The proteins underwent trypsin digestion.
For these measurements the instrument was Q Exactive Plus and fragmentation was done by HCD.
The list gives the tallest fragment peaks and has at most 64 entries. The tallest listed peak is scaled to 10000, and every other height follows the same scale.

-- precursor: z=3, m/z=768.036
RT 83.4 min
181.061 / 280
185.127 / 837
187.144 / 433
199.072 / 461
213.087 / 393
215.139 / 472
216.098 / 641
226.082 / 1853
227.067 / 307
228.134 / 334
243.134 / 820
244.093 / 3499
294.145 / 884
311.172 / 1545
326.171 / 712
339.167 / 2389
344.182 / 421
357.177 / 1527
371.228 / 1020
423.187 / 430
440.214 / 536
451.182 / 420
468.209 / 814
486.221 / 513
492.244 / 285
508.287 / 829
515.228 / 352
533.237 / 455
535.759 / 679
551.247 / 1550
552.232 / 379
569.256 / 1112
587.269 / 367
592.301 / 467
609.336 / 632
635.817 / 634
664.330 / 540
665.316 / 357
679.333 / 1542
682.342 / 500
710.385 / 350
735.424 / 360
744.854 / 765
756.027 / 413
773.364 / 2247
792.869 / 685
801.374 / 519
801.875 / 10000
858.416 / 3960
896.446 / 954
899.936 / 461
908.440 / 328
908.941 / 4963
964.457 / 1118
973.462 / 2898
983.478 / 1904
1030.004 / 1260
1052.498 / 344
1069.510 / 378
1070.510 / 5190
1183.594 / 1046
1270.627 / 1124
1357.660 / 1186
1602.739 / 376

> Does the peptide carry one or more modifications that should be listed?
Yes. Mods: a heavy SILAC label on R22.

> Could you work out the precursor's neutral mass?
A neutral mass of 2301.086 Da follows from (m/z − 1.00728) × 3.

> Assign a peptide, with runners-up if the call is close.
ENLETLGGMSSISSEGTTHSVR(+10.01) (confidence 99%)

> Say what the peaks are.
185.127 = y_1, 187.144 = TL-CO internal, 215.139 = TL internal, 216.098 = a_2, 226.082 = b_2-H2O, 227.067 = b_2-NH3, 228.134 = NL internal, 243.134 = LE internal, 244.093 = b_2, 326.171 = LET-H2O internal, 339.167 = b_3-H2O, 344.182 = LET internal, 357.177 = b_3, 371.228 = y_3, 440.214 = y_8-NH3++, 468.209 = b_4-H2O, 486.221 = b_4, 492.244 = y_9++, 508.287 = y_4, 535.759 = y_10++, 569.256 = b_5-H2O, 587.269 = b_5, 592.301 = y_11++, 609.336 = y_5, 635.817 = y_12++, 679.333 = y_13++, 682.342 = b_6-H2O, 710.385 = y_6, 744.854 = y_14++, 773.364 = y_15++, 792.869 = y_16-H2O++, 801.875 = y_16++, 858.416 = y_17++, 896.446 = y_8, 899.936 = y_18-H2O++, 908.941 = y_18++, 964.457 = y_19-H2O++, 973.462 = y_19++, 983.478 = y_9, 1030.004 = y_20++, 1052.498 = y_10-H2O, 1070.510 = y_10, 1183.594 = y_11, 1270.627 = y_12, 1357.660 = y_13, 1602.739 = y_16

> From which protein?
SD23213p (Fim-RD, D0IQI3), residues 104 to 125 (other genes whose proteins hold it: 2).

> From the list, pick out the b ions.
b2, b3, b4 and b5.

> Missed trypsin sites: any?
It has none.